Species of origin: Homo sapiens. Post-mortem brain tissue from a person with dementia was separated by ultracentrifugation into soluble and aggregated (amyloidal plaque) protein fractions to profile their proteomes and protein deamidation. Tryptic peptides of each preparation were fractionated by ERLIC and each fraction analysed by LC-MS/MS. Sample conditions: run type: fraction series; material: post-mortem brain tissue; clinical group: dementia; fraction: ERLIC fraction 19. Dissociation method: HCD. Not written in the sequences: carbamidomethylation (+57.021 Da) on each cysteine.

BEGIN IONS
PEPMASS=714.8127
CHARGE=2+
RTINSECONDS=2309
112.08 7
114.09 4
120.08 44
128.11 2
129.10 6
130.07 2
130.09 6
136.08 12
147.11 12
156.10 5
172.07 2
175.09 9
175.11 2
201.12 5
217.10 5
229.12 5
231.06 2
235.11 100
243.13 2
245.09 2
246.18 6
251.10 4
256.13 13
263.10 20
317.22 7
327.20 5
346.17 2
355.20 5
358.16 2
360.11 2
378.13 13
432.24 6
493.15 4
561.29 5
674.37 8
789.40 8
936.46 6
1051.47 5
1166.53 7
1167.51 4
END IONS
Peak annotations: immonium F 120.08, y(1)-H2O 129.10, y(1)-NH3 130.09, y(1) 147.11, int. N[Deamidated]L-CO 201.12, int. N[Deamidated]L 229.12, int. DD 231.06, a(2) 235.11, int. LE 243.13, b(2)-H2O 245.09, y(2) 246.18, b(2) 263.10, y(3) 317.22, int. N[Deamidated]LE 358.16, b(3)-H2O 360.11, b(3) 378.13, y(4) 432.24, b(4) 493.15, y(5) 561.29, y(6) 674.37, y(7) 789.40, y(8) 936.46, y(10) 1166.53
Peptide candidates:
* DFDDFN[Deamidated]LEDAVK: confident, 99%
Mods: deamidation on N6; Mass error: +1.1 ppm; Share of listed intensity explained: 76%; Bond coverage: 10 of 11; Protein's organism: Homo sapiens; Neutral mass: 1427.611 Da